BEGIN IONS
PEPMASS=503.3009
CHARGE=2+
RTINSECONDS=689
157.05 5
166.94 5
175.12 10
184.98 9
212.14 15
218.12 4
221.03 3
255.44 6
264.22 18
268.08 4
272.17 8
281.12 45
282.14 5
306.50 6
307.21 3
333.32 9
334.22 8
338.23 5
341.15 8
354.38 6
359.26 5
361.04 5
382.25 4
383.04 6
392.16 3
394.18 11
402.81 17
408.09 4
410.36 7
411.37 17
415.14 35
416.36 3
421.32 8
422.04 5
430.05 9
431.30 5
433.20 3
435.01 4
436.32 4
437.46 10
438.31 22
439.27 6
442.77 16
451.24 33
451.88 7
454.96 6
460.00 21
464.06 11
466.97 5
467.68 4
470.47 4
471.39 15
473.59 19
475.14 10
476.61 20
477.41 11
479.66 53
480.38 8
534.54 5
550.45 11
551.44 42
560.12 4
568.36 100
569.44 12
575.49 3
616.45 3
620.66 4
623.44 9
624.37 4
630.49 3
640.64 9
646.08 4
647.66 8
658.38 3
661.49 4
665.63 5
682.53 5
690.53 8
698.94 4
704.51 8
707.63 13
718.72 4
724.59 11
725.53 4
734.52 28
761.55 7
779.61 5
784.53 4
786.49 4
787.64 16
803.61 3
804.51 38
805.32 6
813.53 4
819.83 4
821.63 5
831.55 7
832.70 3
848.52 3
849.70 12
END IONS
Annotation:
568.36: y5
551.44: y5-NH3
804.51: y7-NH3
734.52: b7
438.31: b4
460.00: y8^2+
264.22: b3-H2O
411.37: y7^2+
471.39: y4
569.44: y5 isotope
550.45: y5-H2O
724.59: y6
175.12: y1
272.17: y2
421.32: b4-NH3
831.55: b8
805.32: y7-NH3 isotope
439.27: b4 isotope
821.63: y7
725.53: y6 isotope
813.53: b8-H2O
832.70: b8 isotope
Best candidate: SPPRPAKPR
P(correct): 99%
Precursor mass error: -0.7 ppm; Matched intensity: 37%; Bond coverage: 7 of 8

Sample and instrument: The study covers Mus musculus and Rattus norvegicus. Digest: trypsin. Expect fragment mass errors of up to 0.5 m/z.